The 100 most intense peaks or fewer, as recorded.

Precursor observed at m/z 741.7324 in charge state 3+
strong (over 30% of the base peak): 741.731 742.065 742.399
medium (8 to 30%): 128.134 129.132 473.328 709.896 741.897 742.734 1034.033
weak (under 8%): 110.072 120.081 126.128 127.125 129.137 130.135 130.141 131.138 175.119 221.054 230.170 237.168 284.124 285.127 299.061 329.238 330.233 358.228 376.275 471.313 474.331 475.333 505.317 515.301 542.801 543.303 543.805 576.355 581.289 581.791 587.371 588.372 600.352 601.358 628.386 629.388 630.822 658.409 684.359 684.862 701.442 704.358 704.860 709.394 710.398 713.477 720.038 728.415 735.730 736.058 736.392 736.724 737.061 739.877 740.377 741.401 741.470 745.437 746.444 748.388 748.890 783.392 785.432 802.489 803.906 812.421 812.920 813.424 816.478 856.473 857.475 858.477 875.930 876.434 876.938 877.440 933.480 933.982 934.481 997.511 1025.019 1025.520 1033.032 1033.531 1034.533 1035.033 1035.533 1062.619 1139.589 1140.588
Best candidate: [TMT6plex]-QIEQGAPADVFASANPK[TMT6plex] + a sodium ion in place of a proton (+21.982 Da) (site open), probability 90%
Taxon: Oceanidesulfovibrio marinus
Fragment matches:
mz,ion
376.28,y1 +K[TMT6plex]
473.33,y2 +P
237.17,y2^2
587.37,y3 +N
658.41,y4 +A
745.44,y5 +S
816.48,y6 +A
1062.62,y8 +VF
684.36,y11^2 +PAD[Cation:Na]
748.39,y13^2 +GA
812.42,y14^2 +Q
876.94,y15^2 +E
933.48,y16^2 +I
358.23,b1 +[TMT6plex]-Q
471.31,b2 +I
600.35,b3 +E
728.42,b4 +Q
785.43,b5 +G
856.47,b6 +A
739.88,y13-NH3^2
803.91,y14-NH3^2
330.23,a1
735.73,precursor-H2O^3
736.06,precursor-NH3^3
741.73,precursor^3
120.08,imm F
230.17,whole tag
126.13,tag reporter
127.13,tag reporter
128.13,tag reporter
129.13,tag reporter
129.14,tag reporter
130.14,tag reporter
130.14,tag reporter
131.14,tag reporter
474.33,y2 iso1
475.33,y2 iso2
588.37,y3 iso1
601.36,b3 iso1
684.86,y11^2 iso1
736.39,precursor-NH3^3 iso1
736.72,precursor-NH3^3 iso2
737.06,precursor-NH3^3 iso3
740.38,y13-NH3^2 iso1
742.07,precursor^3 iso1
742.40,precursor^3 iso2
742.73,precursor^3 iso3
746.44,y5 iso1
748.89,y13^2 iso1
812.92,y14^2 iso1
813.42,y14^2 iso2
857.48,b6 iso1
858.48,b6 iso2
877.44,y15^2 iso1
933.98,y16^2 iso1
934.48,y16^2 iso2

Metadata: Sample species: Oceanidesulfovibrio marinus. The sample: run type: fraction series; strain: CS1; material: cells. Enzymatic digestion was performed using trypsin. Spectra from Q Exactive Plus, fragmentation method HCD.